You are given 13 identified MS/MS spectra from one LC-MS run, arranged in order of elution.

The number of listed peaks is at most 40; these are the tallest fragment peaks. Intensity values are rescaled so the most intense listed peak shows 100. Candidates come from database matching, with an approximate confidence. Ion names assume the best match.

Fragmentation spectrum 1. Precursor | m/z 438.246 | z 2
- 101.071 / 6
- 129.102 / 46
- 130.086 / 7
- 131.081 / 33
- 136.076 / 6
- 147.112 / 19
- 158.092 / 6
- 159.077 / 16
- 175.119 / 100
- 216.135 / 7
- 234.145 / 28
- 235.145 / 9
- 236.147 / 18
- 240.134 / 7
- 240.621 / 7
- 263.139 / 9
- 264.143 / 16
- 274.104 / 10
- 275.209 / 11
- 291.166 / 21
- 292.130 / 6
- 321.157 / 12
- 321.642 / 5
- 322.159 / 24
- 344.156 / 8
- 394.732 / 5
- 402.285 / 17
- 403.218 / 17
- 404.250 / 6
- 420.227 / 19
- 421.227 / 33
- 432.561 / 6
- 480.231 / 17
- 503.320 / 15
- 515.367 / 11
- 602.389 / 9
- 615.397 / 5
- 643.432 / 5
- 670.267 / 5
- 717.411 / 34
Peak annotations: 147.112 y1; 275.209 y2; 404.250 y3; 503.320 y4; 602.389 y5; 717.411 y6; 394.732 y7^2+; 159.077 b2; 274.104 b3; 129.102 y1-H2O; 130.086 y1-NH3; 131.081 a2
Suggested sequence: SADVVEKK, high
Modified residues: none | Measured neutral mass: 874.477 Da

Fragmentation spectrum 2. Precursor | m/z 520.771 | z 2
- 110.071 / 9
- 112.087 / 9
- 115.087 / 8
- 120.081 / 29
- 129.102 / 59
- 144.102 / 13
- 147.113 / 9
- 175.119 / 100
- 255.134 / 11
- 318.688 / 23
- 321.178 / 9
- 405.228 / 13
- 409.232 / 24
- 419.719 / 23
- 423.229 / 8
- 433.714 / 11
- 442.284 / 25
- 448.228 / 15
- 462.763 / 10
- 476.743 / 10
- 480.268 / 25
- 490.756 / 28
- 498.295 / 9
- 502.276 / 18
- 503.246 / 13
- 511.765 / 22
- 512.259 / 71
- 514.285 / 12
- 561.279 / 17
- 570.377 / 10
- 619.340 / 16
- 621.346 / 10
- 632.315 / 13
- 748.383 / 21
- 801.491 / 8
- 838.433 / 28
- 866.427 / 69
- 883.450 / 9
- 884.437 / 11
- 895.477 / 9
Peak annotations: 175.119 y1; 409.232 y3; 480.268 y4; 318.688 y5^2+; 561.279 b5; 632.315 b6; 866.427 b8; 433.714 b8^2+; 619.340 y5-NH3; 748.383 y6-NH3; 448.228 y7-NH3^2+; 476.743 y8-NH3^2+; 838.433 a8; 511.765 precursor-H2O^2+; 512.259 precursor-NH3^2+; 110.071 H immonium; 112.087 R-NH3 immonium; 120.081 F immonium
Suggested sequence: AGFERAPHR, fairly high
Modified residues: none | Measured neutral mass: 1039.527 Da

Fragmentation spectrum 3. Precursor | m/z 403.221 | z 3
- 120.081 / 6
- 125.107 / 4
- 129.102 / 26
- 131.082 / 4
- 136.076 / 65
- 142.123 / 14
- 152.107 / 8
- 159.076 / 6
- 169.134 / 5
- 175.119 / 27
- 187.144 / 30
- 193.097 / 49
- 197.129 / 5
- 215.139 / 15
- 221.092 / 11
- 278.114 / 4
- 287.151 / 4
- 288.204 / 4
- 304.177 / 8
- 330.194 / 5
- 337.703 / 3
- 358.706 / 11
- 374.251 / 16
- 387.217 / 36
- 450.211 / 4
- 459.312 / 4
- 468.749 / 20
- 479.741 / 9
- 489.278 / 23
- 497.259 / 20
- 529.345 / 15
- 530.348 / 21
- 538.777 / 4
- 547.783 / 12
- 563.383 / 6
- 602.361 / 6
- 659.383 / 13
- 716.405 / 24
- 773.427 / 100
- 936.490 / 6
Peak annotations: 175.119 y1; 374.251 y3; 489.278 y4; 602.361 y5; 659.383 y6; 330.194 y6^2+; 716.405 y7; 358.706 y7^2+; 773.427 y8; 387.217 y8^2+; 936.490 y9; 468.749 y9^2+; 497.259 y10^2+; 547.783 y11^2+; 215.139 b2; 538.777 y11-H2O^2+; 197.129 b2-H2O; 187.144 a2; 131.082 internal TG-CO; 159.076 internal TG; 193.097 internal GY-CO; 221.092 internal GY; 278.114 internal GYG; 136.076 Y immonium
Suggested sequence: LTGYGGGLDAKR, high
Modified residues: none | Measured neutral mass: 1206.641 Da

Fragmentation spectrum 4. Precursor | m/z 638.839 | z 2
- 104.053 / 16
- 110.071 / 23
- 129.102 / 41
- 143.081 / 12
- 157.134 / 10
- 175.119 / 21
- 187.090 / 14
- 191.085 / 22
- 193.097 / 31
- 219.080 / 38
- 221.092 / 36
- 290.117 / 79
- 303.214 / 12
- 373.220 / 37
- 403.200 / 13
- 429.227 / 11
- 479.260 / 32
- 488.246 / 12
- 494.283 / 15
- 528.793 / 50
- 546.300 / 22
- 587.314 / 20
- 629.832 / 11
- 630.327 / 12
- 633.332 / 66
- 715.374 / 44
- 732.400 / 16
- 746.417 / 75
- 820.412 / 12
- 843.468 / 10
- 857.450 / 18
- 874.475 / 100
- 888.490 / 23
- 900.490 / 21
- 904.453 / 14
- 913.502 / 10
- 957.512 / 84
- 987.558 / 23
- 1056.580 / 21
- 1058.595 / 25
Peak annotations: 175.119 y1; 303.214 y2; 546.300 y5; 633.332 y6; 746.417 y7; 874.475 y8; 987.558 y9; 494.283 y9^2+; 1058.595 y10; 219.080 b2; 290.117 b3; 403.200 b4; 857.450 y8-NH3; 429.227 y8-NH3^2+; 191.085 a2; 629.832 precursor-H2O^2+; 630.327 precursor-NH3^2+; 104.053 M immonium
Suggested sequence: SMAIQLSGGEKR, high
Modified residues: none | Measured neutral mass: 1275.663 Da

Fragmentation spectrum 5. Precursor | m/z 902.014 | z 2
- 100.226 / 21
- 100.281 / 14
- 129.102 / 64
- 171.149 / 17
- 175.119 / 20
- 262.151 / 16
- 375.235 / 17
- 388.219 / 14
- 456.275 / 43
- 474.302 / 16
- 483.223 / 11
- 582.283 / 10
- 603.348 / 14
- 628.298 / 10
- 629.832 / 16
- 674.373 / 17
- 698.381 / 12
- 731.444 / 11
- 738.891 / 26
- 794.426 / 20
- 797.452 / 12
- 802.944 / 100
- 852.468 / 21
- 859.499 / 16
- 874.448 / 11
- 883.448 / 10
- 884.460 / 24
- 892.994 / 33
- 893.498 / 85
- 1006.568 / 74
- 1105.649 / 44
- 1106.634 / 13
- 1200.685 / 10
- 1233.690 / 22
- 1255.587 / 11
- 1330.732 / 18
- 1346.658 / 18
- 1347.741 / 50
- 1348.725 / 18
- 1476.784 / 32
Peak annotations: 175.119 y1; 262.151 y2; 375.235 y3; 474.302 y4; 603.348 y5; 731.444 y6; 859.499 y7; 1006.568 y8; 1105.649 y9; 1233.690 y10; 1347.741 y11; 674.373 y11^2+; 1476.784 y12; 738.891 y12^2+; 802.944 y13^2+; 852.468 y14^2+; 456.275 b4; 698.381 b6; 797.452 b7; 1200.685 b10; 1330.732 y11-NH3; 794.426 y13-NH3^2+; 171.149 a2; 892.994 precursor-H2O^2+; 893.498 precursor-NH3^2+
Suggested sequence: VVKENQVFQKEVISR, high
Modified residues: none | Measured neutral mass: 1802.013 Da

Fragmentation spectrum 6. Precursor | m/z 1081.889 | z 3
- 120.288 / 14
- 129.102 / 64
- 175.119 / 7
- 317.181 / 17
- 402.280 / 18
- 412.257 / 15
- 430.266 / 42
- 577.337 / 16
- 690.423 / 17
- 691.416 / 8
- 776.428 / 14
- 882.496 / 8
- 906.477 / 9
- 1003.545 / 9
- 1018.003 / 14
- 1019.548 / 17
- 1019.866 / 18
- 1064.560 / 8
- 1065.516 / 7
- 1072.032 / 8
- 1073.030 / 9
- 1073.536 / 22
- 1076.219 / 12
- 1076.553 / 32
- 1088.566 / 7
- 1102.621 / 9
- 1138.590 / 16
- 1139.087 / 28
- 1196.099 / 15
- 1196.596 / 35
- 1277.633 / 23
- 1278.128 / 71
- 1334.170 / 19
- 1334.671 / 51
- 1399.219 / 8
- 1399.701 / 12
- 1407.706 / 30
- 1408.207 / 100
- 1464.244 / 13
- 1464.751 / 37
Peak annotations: 175.119 y1; 402.280 y3; 776.428 y7; 1003.545 y9; 1102.621 y10; 1138.590 y21^2+; 1196.099 y22^2+; 1277.633 y23^2+; 1334.170 y24^2+; 1407.706 y25^2+; 1464.244 y26^2+; 317.181 b3; 430.266 b4; 577.337 b5; 690.423 b6; 1278.128 b23^2+; 412.257 b4-H2O; 1076.219 precursor-NH3^3+; 1076.553 precursor-NH3^3+ isotope; 1139.087 y21^2+ isotope; 1196.596 y22^2+ isotope; 1334.671 y24^2+ isotope; 1464.751 y26^2+ isotope
Suggested sequence: STKIFLYDTTLRDGAQSEDVNLSATDKVR, fairly high
Modified residues: none | Measured neutral mass: 3242.645 Da

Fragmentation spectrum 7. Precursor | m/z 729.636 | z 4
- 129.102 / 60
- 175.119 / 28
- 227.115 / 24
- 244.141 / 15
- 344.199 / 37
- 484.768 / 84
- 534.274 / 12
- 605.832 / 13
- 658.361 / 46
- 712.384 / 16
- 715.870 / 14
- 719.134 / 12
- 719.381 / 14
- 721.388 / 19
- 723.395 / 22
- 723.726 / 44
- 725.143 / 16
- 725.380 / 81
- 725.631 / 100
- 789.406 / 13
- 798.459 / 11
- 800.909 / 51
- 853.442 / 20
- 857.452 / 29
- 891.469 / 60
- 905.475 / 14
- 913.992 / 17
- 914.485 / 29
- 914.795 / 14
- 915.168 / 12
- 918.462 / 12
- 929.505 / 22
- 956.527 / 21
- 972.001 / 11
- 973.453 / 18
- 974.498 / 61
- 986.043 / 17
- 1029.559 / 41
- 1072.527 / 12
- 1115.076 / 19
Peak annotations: 175.119 y1; 344.199 y5^2+; 658.361 y11^2+; 715.870 y12^2+; 789.406 y13^2+; 853.442 y14^2+; 974.498 y16^2+; 891.469 y22^3+; 244.141 b2; 484.768 b8^2+; 605.832 b10^2+; 800.909 b13^2+; 534.274 b13^3+; 857.452 b14^2+; 913.992 b15^2+; 1115.076 b19^2+; 973.453 y8-NH3; 1072.527 y9-NH3; 227.115 b2-NH3; 905.475 b15-NH3^2+; 725.380 precursor-NH3^4+; 725.631 precursor-NH3^4+ isotope
Suggested sequence: SRPVRKEDLEQFDLIVGMDRENLR, fairly high
Modified residues: none | Measured neutral mass: 2914.515 Da

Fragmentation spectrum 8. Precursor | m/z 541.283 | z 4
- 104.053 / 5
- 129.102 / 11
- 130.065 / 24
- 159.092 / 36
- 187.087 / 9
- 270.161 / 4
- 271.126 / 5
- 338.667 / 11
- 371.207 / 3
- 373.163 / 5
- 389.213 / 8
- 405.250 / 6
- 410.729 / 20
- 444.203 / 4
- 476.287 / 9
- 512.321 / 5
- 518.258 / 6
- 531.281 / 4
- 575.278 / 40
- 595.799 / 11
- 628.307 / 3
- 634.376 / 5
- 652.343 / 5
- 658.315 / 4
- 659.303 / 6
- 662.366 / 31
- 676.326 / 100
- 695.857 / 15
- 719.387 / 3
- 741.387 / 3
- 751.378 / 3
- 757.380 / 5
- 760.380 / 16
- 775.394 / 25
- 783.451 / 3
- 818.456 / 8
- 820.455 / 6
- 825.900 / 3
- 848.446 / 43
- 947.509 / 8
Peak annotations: 531.281 y8^2+; 595.799 y9^2+; 652.343 y10^2+; 695.857 y11^2+; 760.380 y12^2+; 825.900 y13^2+; 512.321 b5; 129.102 y1-H2O; 751.378 y12-H2O^2+; 104.053 M immonium
Suggested sequence: GKLNVMESLEERMENVRK, fairly high
Modified residues: none | Measured neutral mass: 2161.103 Da
Probable co-eluting peptide: KYIAWWVTGENQK (3+, m/z 541.62): 389.213 y3; 405.250 b3; 476.287 b4; 518.258 y4; 575.278 y5; 662.366 b5; 676.326 y6; 775.394 y7; 848.446 b6; 947.509 b7

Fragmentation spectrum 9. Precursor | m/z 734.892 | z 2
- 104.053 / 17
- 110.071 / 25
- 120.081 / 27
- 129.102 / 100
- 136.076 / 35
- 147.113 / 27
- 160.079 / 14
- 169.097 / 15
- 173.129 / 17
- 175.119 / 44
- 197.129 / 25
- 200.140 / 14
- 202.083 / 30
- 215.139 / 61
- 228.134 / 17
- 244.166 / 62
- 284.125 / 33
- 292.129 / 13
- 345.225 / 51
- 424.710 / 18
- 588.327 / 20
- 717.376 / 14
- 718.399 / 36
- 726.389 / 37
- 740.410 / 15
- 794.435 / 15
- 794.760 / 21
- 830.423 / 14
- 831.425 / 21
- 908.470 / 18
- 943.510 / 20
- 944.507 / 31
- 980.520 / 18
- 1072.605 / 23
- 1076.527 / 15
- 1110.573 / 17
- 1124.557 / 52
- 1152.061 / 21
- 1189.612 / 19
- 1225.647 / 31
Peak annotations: 175.119 y1; 345.225 y3; 908.470 y8; 292.129 b2; 1124.557 b9; 104.053 M immonium; 120.081 F immonium; 136.076 Y immonium
Suggested sequence: YQLRGFMLDVAR, fairly high
Modified residues: none | Measured neutral mass: 1467.769 Da

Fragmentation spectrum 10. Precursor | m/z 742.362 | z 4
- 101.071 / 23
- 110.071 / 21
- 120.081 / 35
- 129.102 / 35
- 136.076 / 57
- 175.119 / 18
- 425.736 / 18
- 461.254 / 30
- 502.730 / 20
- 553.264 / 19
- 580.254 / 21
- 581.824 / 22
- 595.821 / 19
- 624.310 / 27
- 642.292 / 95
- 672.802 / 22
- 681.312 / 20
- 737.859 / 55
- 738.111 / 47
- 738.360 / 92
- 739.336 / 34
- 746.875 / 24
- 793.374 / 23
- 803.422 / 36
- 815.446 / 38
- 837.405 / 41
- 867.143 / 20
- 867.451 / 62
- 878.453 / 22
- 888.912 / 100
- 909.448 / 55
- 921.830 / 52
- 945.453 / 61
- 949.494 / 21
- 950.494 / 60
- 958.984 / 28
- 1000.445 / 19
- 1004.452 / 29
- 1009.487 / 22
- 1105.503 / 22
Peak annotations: 175.119 y1; 553.264 y5; 624.310 y6; 739.336 y7; 1004.452 y9; 502.730 y9^2+; 1105.503 y10; 681.312 y12^2+; 737.859 y13^2+; 837.405 y15^2+; 888.912 y16^2+; 945.453 y17^2+; 1009.487 y18^2+; 580.254 b4; 878.453 b7; 949.494 b8; 595.821 b10^2+; 746.875 b13^2+; 803.422 b14^2+; 867.451 b15^2+; 672.802 y12-NH3^2+; 793.374 y14-NH3^2+; 738.360 b13-NH3^2+; 738.111 precursor-NH3^4+; 101.071 Q immonium; 110.071 H immonium; 120.081 F immonium; 136.076 Y immonium
Suggested sequence: ERYMKGLAQLCAQIQQTHQDASGSFR, fairly high
Modified residues: none | Measured neutral mass: 2965.419 Da

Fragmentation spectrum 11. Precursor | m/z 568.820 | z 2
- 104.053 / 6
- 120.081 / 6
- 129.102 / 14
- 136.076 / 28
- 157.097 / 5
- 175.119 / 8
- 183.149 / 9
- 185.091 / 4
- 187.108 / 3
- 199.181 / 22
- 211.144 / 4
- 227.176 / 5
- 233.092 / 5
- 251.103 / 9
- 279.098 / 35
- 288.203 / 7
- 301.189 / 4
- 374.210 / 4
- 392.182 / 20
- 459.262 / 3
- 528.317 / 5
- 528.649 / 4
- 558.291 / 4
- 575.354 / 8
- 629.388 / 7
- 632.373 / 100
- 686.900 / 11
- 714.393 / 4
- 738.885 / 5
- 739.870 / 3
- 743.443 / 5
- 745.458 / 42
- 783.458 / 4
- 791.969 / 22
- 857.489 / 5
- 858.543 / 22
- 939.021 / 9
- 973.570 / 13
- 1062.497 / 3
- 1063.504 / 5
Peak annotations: 175.119 y1; 288.203 y2; 575.354 y5; 632.373 y6; 745.458 y7; 858.543 y8; 973.570 y9; 279.098 b2; 392.182 b3; 251.103 a2; 199.181 internal LI-CO; 227.176 internal LI; 136.076 Y immonium
Suggested sequence: YDLIGSSLLR, high
Modified residues: none | Measured neutral mass: 1135.625 Da

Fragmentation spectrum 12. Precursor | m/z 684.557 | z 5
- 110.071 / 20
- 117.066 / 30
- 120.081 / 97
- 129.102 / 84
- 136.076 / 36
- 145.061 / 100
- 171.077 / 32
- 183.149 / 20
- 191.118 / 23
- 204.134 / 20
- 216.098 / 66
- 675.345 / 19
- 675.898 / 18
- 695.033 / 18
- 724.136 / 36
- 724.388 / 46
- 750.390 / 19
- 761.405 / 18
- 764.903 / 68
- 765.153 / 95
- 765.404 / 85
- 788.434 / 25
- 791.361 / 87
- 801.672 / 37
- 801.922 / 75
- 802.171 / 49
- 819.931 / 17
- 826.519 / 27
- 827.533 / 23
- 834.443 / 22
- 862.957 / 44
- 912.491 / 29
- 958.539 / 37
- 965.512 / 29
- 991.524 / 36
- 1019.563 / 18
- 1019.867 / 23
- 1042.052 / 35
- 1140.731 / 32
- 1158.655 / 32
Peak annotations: 204.134 y2; 791.361 y7; 834.443 y14^2+; 862.957 y15^2+; 912.491 y16^2+; 991.524 y18^2+; 1042.052 y19^2+; 695.033 y19^3+; 145.061 b2; 216.098 b3; 129.102 y1-H2O; 117.066 a2; 110.071 H immonium; 120.081 F immonium; 136.076 Y immonium
Suggested sequence: SGAFYQNDRAIITSAVGHLLEQKKPMTEEGK, fairly high
Modified residues: none | Measured neutral mass: 3417.749 Da

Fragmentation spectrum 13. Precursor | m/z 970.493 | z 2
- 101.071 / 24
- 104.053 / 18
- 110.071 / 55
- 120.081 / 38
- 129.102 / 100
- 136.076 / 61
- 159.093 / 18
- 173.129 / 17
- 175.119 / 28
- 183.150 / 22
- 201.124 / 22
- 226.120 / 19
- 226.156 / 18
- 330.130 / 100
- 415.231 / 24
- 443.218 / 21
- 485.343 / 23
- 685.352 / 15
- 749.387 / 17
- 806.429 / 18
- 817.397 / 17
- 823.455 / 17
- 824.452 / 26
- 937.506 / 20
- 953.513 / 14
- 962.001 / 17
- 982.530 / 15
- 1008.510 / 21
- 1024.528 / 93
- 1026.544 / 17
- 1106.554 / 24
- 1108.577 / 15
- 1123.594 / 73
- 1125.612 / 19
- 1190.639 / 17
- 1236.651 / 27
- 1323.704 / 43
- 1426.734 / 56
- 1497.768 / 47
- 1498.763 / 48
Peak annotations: 175.119 y1; 823.455 y6; 937.506 y7; 1024.528 y8; 1123.594 y9; 1323.704 y11; 1426.734 y12; 1497.768 y13; 749.387 y13^2+; 330.130 b3; 443.218 b4; 817.397 b8; 806.429 y6-NH3; 1106.554 y9-NH3; 173.129 internal SL-CO; 201.124 internal SL; 104.053 M immonium; 120.081 F immonium; 1498.763 y13 isotope
Suggested sequence: VDDIACSLVSNFMEKLR, fairly high
Modified residues: none | Measured neutral mass: 1938.971 Da

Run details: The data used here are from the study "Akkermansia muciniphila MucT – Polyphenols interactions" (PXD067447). Sample: Akkermansia muciniphila ATCC BAA-835. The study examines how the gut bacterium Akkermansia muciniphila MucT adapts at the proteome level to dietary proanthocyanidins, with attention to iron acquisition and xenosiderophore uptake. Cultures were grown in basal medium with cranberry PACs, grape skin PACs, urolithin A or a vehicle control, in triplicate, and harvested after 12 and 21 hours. Peptides were produced with trypsin as the protease. Recorded with HCD fragmentation (instrument: Orbitrap Exploris 480).